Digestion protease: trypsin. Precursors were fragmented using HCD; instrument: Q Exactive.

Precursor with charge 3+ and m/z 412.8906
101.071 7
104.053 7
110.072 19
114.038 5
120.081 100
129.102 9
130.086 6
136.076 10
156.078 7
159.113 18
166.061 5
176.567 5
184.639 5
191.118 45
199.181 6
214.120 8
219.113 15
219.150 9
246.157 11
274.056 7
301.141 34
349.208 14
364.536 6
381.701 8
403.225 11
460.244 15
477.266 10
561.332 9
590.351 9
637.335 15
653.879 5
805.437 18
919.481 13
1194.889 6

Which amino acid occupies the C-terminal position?
Lysine, K.

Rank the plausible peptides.
AFVNSQIQGHK(+8) (almost certain, 99%)

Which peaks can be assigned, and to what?
- Imm-F, 120.081
- a2, 191.118
- Imm-H, 110.072
- y7, 805.437
- b2, 219.113
- y8++, 460.244
- y3, 349.208
- y8, 919.481
- y7++, 403.225
- y4, 477.266
- y5, 590.351
- internal VN, 214.120
- Imm-Q, 101.071

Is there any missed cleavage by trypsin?
None were missed.

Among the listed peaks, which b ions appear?
b2.

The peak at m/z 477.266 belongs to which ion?
m/z 477.266 is due to y4, that is, the last 4 residues (QGHK), charge 1+.